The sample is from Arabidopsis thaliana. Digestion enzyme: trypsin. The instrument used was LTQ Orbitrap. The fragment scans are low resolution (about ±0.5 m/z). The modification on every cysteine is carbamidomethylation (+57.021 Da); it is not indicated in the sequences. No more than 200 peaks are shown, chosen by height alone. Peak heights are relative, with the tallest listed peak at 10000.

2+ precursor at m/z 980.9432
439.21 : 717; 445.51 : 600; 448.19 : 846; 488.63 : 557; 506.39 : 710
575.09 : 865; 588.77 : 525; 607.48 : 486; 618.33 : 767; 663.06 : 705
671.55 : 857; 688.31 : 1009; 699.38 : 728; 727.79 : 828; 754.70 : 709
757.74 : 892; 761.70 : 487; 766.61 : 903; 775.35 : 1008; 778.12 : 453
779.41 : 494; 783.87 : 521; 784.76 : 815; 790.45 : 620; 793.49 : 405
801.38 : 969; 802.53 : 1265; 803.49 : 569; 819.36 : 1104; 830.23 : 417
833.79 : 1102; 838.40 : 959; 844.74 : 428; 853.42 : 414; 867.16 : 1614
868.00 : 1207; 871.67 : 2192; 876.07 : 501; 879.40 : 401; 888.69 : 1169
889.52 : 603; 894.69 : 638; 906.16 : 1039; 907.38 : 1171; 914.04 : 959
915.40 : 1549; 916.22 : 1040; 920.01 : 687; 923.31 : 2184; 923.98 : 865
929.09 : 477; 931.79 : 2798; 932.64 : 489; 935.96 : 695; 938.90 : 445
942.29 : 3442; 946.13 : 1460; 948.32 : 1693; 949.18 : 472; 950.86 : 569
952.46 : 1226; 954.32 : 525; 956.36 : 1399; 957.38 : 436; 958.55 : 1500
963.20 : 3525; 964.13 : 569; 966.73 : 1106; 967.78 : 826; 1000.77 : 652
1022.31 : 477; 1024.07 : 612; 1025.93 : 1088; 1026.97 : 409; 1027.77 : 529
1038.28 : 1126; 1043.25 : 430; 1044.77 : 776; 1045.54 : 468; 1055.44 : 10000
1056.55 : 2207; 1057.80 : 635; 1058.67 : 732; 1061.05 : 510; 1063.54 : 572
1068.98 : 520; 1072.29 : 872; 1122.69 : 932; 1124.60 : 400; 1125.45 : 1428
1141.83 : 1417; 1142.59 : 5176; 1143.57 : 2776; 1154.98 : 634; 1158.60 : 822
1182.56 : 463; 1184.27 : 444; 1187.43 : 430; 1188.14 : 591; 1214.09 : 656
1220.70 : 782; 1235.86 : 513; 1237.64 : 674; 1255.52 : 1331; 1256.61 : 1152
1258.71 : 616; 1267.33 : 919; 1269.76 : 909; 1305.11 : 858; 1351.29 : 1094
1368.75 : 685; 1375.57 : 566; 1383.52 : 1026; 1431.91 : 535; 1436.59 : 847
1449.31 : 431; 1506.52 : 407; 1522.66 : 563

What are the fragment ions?
- 439.21: y3+
- 871.67: y7+
- 958.55: y8+
- 1055.44: y9+
- 1142.59: y10+
- 1255.52: y11+
- 1368.75: y12+
- 766.61: y13++
- 867.16: y15++
- 819.36: b7+
- 853.42: y7-H2O+
- 1124.60: y10-H2O+
- 1125.45: y10-NH3+
- 1237.64: y11-H2O+
- 688.31: b6-H2O+
- 801.38: b7-H2O+
- 802.53: b7-NH3+
- 888.69: b8-H2O+
- 803.49: b7-NH3+ 13C
- 1056.55: y9+ 13C
- 1143.57: y10+ 13C
- 1256.61: y11+ 13C

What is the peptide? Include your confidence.
EVSNYLLSPSNGNFS[Phospho]PR, 99%